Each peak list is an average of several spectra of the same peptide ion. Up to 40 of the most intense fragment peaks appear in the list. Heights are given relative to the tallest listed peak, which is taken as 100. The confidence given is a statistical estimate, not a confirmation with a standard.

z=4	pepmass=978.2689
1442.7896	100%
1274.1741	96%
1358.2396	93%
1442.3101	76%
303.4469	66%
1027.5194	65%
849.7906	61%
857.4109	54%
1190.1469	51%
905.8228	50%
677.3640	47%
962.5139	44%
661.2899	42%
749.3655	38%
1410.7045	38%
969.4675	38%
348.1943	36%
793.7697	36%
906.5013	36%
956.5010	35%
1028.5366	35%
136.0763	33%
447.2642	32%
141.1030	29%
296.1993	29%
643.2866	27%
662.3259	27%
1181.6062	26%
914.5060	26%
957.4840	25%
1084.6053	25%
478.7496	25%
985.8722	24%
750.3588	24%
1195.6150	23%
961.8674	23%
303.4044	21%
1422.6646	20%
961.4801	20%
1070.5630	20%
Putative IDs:
* FGQGEAAPVVAPAPAPAPEVQTKHFTLKSDVLFTFNK (confidence 60%)
* something unlisted (confidence 40%)
Fragment annotation: 296.1993 int PVV, 643.2866 b7-H2O, 661.2899 b7, 793.7697 y20+++, 849.7906 y22+++, 857.4109 b9, 905.8228 y24+++, 956.5010 b10, 961.8674 y26+++, 1027.5194 b11, 1028.5366 b11 M+1, 1070.5630 y9, 1181.6062 y10-NH3, 1190.1469 y20++, 1195.6150 b13, 1274.1741 y22++, 1358.2396 y24++, 1442.3101 y26++, 1442.7896 b16-H2O

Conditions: Species of origin: Escherichia coli. Which fragmentation method? HCD.